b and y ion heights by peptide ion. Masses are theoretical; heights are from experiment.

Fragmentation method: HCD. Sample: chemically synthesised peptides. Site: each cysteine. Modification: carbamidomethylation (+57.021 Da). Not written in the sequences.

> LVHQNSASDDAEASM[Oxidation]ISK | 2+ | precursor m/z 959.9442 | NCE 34
147.113 175 y1+
234.145 514 y2+
347.229 200 y3+
350.219 999 b3+
478.277 253 b4+
494.264 103 y4+
534.241 114 b10++
569.760 92 b11++
581.296 247 y5+
592.320 186 b5+
634.281 168 b12++
652.333 145 y6+
679.352 118 b6+
750.389 93 b7+
781.376 84 y7+
837.421 58 b8+
852.413 105 y8+
853.868 363 y16++
967.440 93 y9+
1067.475 165 b10+
1082.467 66 y10+
1138.512 98 b11+
1169.499 175 y11+
1240.536 87 y12+
1267.555 138 b12+
1327.568 120 y13+
1338.592 126 b13+
1425.624 90 b14+
1441.611 188 y14+

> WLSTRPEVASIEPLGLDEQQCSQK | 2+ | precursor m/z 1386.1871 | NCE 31
147.113 121 y1+
275.171 54 y2+
362.203 203 y3+
387.203 12 b3+
522.234 420 y4+
644.352 325 b5+
650.293 70 y5+
778.351 244 y6+
790.428 9 b14++
870.447 199 b7+
907.394 293 y7+
969.515 178 b8+
997.515 39 b18++
1022.421 290 y8+
1040.552 308 b9+
1127.584 47 b10+
1192.526 306 y10+
1193.089 21 y21++
1205.589 16 b21++
1236.605 226 y22++
1240.668 186 b11+
1249.105 27 b22++
1293.147 55 y23++
1305.610 37 y11+
1313.134 54 b23++
1369.711 999 b12+
1402.663 592 y12+
1466.764 12 b13+
1531.706 97 y13+
1579.848 147 b14+
1636.869 37 b15+
1731.822 82 y15+
1749.953 111 b16+
1802.859 53 y16+
1864.980 168 b17+
1901.927 70 y17+
1994.023 123 b18+

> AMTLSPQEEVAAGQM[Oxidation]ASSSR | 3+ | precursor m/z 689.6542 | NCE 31
175.119 472 y1+
203.085 174 b2+
304.133 583 b3+
349.183 205 y3+
391.677 86 y7++
436.215 370 y4+
455.706 28 y9++
491.225 233 y10++
504.249 86 b5+
507.252 345 y5+
540.759 185 y11++
601.301 10 b6+
654.288 682 y6+
729.360 120 b7+
782.346 251 y7+
782.357 251 y15++
839.368 999 y8+
858.403 153 b8+
882.415 58 y17++
910.405 447 y9+
981.442 443 y10+
987.445 163 b9+
1080.510 305 y11+
1086.514 88 b10+
1157.551 75 b11+
1209.553 14 y12+
1228.588 73 b12+
1338.595 115 y13+

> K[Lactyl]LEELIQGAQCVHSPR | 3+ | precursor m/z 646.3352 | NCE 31
175.119 843 y1+
222.129 8 b3++
248.635 24 y4++
272.172 751 y2+
298.169 111 y5++
314.207 999 b2+
343.192 36 b5++
359.204 971 y3+
399.734 9 b6++
443.250 660 b3+
463.763 41 b7++
477.732 16 y8++
492.274 119 b8++
496.263 608 y4+
506.243 57 y9++
527.793 60 b9++
572.293 339 b4+
595.331 310 y5+
626.814 152 y11++
685.377 252 b5+
747.878 22 y13++
755.362 34 y6+
798.461 153 b6+
833.417 85 b14++
883.420 16 y7+
954.457 52 y8+
983.541 9 b8+
1011.479 126 y9+
1054.578 13 b9+
1182.636 4 b10+
1342.667 15 b11+